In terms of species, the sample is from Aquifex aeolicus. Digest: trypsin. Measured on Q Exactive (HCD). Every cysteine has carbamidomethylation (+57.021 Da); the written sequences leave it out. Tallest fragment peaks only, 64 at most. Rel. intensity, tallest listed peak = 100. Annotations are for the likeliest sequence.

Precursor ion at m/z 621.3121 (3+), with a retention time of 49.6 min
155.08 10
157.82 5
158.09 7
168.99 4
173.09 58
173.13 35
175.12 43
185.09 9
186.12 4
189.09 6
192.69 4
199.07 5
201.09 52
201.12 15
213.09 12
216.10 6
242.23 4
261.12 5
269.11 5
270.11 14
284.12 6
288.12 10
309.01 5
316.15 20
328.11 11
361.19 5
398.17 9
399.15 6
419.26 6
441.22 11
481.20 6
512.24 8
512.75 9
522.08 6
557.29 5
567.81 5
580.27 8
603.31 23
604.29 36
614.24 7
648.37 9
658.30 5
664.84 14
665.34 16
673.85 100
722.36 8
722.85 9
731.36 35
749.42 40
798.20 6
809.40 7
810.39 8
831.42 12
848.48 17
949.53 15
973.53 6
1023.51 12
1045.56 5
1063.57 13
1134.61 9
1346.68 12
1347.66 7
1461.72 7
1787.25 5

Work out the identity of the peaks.
419.26 y4, 648.37 y6 +TQ, 749.42 y7 +T, 848.48 y8 +V, 949.53 y9 +T, 1063.57 y10 +N, 1134.61 y11 +A, 567.81 y11^2+, 1346.68 y13 +PD, 673.85 y13^2+, 1461.72 y14 +D, 731.36 y14^2+, 831.42 y16^2+ +SI, 201.09 b2 +AE, 288.12 b3 +S, 1045.56 y10-H2O, 664.84 y13-H2O^2+, 665.34 y13-NH3^2+, 722.36 y14-H2O^2+, 722.85 y14-NH3^2+, 270.11 b3-H2O, 173.09 a2, 173.13 int(SI-CO), 185.09 int(DP-CO), 186.12 int(GK), 201.12 int(SI), 213.09 int(DP), 216.10 int(NT), 284.12 int(PDA), 316.15 int(SID), 328.11 int(DPD), 398.17 int(PDAN), 399.15 int(DPDA)

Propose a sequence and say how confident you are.
AESIDPDANTVTTQSGKK [almost certain]

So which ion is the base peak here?
The m/z 673.85 peak is y13^2+, meaning the last 13 residues (PDANTVTTQSGKK), charge 2+.

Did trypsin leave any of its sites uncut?
1 altogether: after K17.

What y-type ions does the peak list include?
y4, y6, y7, y8, y9, y10, y11, y13, y14 and y16.